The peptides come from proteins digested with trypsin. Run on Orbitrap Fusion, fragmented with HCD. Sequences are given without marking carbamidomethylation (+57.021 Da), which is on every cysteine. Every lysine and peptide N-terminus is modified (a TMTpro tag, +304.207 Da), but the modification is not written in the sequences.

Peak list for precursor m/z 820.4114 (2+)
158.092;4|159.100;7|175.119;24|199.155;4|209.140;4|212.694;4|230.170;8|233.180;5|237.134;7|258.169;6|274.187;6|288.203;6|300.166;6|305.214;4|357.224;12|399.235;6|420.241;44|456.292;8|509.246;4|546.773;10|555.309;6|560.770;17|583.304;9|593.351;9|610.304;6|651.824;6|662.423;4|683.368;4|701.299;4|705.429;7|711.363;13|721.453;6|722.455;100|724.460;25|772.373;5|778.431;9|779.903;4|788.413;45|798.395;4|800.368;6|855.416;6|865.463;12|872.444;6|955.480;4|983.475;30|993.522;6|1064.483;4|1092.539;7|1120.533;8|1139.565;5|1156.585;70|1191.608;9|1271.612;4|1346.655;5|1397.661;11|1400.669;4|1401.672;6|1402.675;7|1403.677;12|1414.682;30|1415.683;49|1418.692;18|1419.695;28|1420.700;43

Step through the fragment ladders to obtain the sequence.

The 2+ precursor ion, m/z 820.4114, has neutral mass 1638.808 Da.

Reading the b ions from the N-terminus, with a proton (1.007) as the start:
b1 420.241: +419.234 = D with the terminal +304.21
b2 583.304: +163.063 = Y
b3 711.363: +128.059 = Q
b4 798.395: +87.032 = S
b5 855.416: +57.021 = G
b6 983.475: +128.059 = Q
b7 1120.533: +137.058 = H
Gap between the last b ion and the whole peptide (MH+, less water): 501.27 = an open gap

That gives DYQSGQH[501.27]; these steps do not settle the rest.

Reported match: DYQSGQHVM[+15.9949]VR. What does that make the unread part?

501.27 = VM[+15.9949]VR (calculated 501.273)
Calculated mass 1638.811 Da; observed 1638.808 Da.

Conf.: 99%
Ions assigned:
ion	m/z
y1 +R	175.119
y2 +V	274.187
b1 +D	420.241
b2 +Y	583.304
b3 +Q	711.363
b4 +S	798.395
b5 +G	855.416
b6 +Q	983.475
b7 +H	1120.533
b7²⁺	560.770
b8²⁺ +V	610.304
y1-NH3	158.092
y3-CH4SO	357.224
y4-CH4SO	456.292
y5-CH4SO	593.351
y7-CH4SO	778.431
y8-CH4SO	865.463
y9-CH4SO	993.522
y10-CH4SO	1156.585
a2	555.309
a3	683.368
a6	955.480
a7	1092.539
prec-CH4SO²⁺	788.413
tag ion	305.214